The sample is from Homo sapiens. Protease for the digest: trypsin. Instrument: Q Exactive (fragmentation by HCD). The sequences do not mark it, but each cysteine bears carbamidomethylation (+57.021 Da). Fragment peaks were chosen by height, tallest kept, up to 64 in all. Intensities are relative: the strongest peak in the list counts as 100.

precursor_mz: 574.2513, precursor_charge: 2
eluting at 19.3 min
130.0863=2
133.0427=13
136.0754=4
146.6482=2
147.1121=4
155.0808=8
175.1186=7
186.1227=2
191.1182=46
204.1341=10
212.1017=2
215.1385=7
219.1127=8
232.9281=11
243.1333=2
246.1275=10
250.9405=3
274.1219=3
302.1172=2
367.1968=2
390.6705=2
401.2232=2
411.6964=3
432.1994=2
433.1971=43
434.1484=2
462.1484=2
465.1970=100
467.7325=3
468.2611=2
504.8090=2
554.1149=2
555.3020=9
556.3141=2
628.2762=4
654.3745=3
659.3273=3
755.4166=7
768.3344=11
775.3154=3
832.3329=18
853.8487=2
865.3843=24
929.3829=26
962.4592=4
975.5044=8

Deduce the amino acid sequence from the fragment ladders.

Taking the precursor at m/z 574.2513 with its charge of 2+, we get a neutral mass of 1146.488 Da.

We read the y series from the C-terminus, starting from water plus a proton (19.018):
y1 147.1121: +128.0943 = K
y2 204.1341: +57.0220 = G
y3 367.1968: +163.0627 = Y
y5 628.2762: +261.0794 = possibly C(+57.02) + T, or M(+15.99) + N
y6 775.3154: +147.0392 = M(+15.99)
y7 832.3329: +57.0175 = G
y8 929.3829: +97.0500 = P
From the last y ion up to MH+: 218.11 = possibly A + F

Partial sequence: (218.11 Da)PGM[+15.9949](261.0794 Da)YGK.

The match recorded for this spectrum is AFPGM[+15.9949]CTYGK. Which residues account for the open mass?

AF accounts for the 218.11 gap (calc. 218.106).
C[+57.0215]T accounts for the 261.0794 gap (calc. 261.078).
Peptide mass: 1146.484 Da (calculated).

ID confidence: confident
Marked peaks: 147.11 -> y(1); 204.13 -> y(2); 367.20 -> y(3); 628.28 -> y(5); 775.32 -> y(6); 832.33 -> y(7); 929.38 -> y(8); 465.20 -> y(8) 2+; 219.11 -> b(2); 130.09 -> y(1)-NH3; 186.12 -> y(2)-H2O; 768.33 -> y(7)-CH4SO; 865.38 -> y(8)-CH4SO; 433.20 -> y(8)-CH4SO 2+; 191.12 -> a(2); 155.08 -> internal PG; 302.12 -> internal PGM[+15.9949]; 462.15 -> internal PGM[+15.9949]C; 133.04 -> immonium C(cam); 136.08 -> immonium Y